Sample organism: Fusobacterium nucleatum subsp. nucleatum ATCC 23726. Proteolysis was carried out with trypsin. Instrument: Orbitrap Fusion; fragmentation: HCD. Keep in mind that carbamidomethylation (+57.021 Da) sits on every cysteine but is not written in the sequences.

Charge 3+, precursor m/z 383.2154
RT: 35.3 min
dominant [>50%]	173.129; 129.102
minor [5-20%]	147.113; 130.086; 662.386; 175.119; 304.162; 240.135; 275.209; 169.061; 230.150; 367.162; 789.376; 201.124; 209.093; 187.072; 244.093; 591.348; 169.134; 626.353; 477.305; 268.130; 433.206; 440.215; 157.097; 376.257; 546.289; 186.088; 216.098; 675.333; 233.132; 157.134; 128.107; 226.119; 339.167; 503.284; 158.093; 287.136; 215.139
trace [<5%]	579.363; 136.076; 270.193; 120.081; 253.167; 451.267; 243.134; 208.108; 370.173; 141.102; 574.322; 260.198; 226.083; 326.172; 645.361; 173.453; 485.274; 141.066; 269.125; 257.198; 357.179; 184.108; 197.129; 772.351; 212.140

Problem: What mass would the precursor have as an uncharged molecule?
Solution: 1146.624 Da, the result of (m/z minus 1.00728) times 3.

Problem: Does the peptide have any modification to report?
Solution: None to report.

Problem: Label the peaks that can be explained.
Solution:
y1-H2O: 129.102
y1-NH3: 130.086
y1: 147.113
a2: 173.129
b2: 201.124
y4-H2O²⁺: 230.150
y2-H2O: 257.198
int. ANT-H2O: 269.125
y2: 275.209
int. ANT: 287.136
int. EGVA: 357.179
y3: 376.257
y4: 477.305
y5-NH3: 574.322
y5: 591.348
y6-NH3: 645.361
y6: 662.386

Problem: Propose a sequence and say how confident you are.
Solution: SLEGVANTTKK, probability 99%

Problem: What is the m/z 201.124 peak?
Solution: For m/z 201.124, the assignment is b2: the first 2 residues (SL), charge 1+.

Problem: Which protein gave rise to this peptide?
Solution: Alcohol dehydrogenase, iron-dependent (HMPREF0397_0443, D5RB58), residues 119 to 129.